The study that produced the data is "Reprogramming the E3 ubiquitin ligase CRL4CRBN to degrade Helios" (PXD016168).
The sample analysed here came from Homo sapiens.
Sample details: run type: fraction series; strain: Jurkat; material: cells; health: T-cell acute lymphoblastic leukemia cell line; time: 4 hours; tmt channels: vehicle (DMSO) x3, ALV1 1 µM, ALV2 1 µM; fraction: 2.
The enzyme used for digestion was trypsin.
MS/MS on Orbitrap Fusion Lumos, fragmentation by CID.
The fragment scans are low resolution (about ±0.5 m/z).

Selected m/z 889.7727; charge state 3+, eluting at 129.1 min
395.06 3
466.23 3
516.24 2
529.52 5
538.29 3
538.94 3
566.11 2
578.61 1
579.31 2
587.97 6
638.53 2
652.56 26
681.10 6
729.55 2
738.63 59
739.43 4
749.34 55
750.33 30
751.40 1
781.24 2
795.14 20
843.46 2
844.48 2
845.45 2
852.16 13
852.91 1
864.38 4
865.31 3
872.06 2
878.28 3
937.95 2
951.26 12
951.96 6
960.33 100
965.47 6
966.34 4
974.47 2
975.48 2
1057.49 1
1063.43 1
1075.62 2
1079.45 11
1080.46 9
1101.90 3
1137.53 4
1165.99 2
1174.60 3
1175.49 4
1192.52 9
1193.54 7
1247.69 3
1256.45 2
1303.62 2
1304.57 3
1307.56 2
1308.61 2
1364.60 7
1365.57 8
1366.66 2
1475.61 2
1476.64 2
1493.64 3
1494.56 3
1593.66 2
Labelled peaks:
y_4	466.23
y_6 +PW	749.34
y_7 +D	864.38
y_8 +T	965.47
y_9 +N	1079.45
y_10 +I	1192.52
y_11 +D	1307.56
y_12 +G	1364.60
y_13 +E	1493.64
b_6	974.47
b_7 2+ +T	538.29
b_8 +V	1174.60
b_9 +E	1303.62
b_9 2+	652.56
b_10 2+ +G	681.10
b_11 2+ +D	738.63
b_12 2+ +I	795.14
b_13 2+ +N	852.16
b_15 2+ +TD	960.33
b_18 2+ +PWA	1137.53
y_10-NH3	1175.49
y_13-NH3	1476.64
b_15-H2O 2+ or b_15-NH3 2+	951.26
y_6 13C	750.33
y_8 13C	966.34
y_9 13C	1080.46
y_10 13C	1193.54
y_11 13C	1308.61
y_13 13C	1494.56
Ranked matches: {"(+229.16)-REVSSWTVEGDINTDPWAGYR": "near certain"}
PTMs: a TMT 6/10/11-plex tag on the N-terminus
Calculated monoisotopic mass: 2666.2928 Da
Explained intensity: 82%
Cleavages seen: 12 of 20
From protein: Methionine aminopeptidase 1 (METAP1, P53582)
Neutral mass: 2666.296 Da